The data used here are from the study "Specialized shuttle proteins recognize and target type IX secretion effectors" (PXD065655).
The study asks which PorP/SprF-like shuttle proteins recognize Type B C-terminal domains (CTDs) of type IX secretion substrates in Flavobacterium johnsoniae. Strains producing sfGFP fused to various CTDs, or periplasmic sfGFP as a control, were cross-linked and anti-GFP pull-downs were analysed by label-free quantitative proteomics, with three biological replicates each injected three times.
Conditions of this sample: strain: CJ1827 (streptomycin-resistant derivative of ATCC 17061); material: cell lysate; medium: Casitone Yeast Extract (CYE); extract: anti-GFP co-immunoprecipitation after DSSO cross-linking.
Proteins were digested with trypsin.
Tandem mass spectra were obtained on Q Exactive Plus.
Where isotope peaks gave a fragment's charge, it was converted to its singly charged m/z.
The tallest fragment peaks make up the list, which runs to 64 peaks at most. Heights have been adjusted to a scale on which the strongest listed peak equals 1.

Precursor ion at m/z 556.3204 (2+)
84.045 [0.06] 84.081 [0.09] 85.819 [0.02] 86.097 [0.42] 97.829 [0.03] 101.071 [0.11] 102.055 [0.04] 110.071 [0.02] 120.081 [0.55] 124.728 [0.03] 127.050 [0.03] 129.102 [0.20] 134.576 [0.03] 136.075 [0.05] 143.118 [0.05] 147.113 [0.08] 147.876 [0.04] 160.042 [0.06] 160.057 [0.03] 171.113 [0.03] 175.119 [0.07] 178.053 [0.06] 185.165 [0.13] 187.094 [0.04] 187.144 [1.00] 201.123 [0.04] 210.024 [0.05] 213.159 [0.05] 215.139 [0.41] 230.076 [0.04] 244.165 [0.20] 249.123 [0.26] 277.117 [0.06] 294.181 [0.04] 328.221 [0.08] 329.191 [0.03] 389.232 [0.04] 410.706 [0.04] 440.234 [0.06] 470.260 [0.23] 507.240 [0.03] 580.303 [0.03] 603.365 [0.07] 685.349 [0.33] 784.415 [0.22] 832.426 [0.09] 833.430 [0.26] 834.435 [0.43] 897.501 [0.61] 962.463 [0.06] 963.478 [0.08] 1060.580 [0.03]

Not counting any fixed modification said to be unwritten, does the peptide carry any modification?
No, there is none to report.

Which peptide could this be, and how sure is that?
- TILVSQPEPK, probability 99%

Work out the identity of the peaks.
| m/z | ion |
|---|---|
| 84.045 | immonium E-H2O |
| 84.081 | immonium K-NH3 |
| 86.097 | immonium L/I |
| 101.071 | immonium Q |
| 102.055 | immonium E |
| 129.102 | y1-H2O |
| 147.113 | y1 |
| 185.165 | internal LV-CO |
| 187.144 | a2 |
| 213.159 | internal LV |
| 215.139 | b2 |
| 244.165 | y2 |
| 328.221 | b3 |
| 470.260 | y4 |
| 580.303 | y5-H2O |
| 685.349 | y6 |
| 784.415 | y7 |
| 897.501 | y8 |

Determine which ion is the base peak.
m/z 187.144 is a2: the first 2 residues (TI), charge 1+, minus CO.

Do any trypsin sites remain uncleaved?
No missed sites.